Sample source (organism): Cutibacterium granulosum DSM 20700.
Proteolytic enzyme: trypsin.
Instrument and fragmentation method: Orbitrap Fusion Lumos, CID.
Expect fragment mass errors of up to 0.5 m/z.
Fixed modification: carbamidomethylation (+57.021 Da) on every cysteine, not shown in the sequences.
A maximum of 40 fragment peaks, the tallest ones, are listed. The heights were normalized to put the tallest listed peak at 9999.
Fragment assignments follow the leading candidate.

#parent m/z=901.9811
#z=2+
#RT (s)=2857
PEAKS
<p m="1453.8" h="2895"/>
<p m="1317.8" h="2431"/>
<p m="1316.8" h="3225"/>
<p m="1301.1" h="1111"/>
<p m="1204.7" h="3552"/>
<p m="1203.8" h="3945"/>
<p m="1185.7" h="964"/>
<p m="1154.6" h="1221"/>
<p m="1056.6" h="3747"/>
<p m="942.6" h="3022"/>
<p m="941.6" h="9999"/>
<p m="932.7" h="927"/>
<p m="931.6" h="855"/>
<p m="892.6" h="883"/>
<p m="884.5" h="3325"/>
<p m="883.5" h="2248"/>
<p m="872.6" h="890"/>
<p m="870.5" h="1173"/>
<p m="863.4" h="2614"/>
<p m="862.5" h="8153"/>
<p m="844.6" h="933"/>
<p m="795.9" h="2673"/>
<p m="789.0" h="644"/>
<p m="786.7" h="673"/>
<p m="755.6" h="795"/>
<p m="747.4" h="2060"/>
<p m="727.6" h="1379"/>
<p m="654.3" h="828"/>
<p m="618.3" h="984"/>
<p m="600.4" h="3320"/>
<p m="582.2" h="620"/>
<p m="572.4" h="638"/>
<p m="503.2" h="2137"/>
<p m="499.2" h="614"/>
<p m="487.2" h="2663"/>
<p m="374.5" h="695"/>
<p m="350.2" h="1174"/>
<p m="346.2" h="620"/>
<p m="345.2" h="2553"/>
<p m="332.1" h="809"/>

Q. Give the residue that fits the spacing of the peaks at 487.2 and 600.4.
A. The two peaks differ by 113.2; this matches leucine or isoleucine (L/I), residue mass 113.1.

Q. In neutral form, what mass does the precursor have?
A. Result 1801.948 Da; calc: (m/z − 1.00728) × 2.

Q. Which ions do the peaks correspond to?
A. y8 (941.6), b7 (862.5), y10 (1203.8), y9 (1056.6), y10 13C (1204.7), b5 (600.4), y11 (1316.8), y8 13C (942.6), y12 (1453.8), y13++ (795.9), b4 (487.2), b7 13C (863.4), y11 13C (1317.8), y4 (503.2), b6 (747.4), y12++ (727.6), b3 (350.2), y5 (618.3), b10 (1185.7), y7 (844.6), a8 (931.6), b3-H2O (332.1), y3 (374.5), a5 (572.4), b5-H2O (582.2)

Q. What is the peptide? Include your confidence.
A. LVHHLFDPLIDEAQR (confidence 0.99)

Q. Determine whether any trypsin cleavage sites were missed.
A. No, none.

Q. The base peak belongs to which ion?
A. The peak at m/z 941.6 belongs to y8, i.e. the last 8 residues (PLIDEAQR), charge 1+.

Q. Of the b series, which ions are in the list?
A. b3, b4, b5, b6, b7 and b10.

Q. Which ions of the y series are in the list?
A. y3, y4, y5, y7, y8, y9, y10, y11, y12 and y13.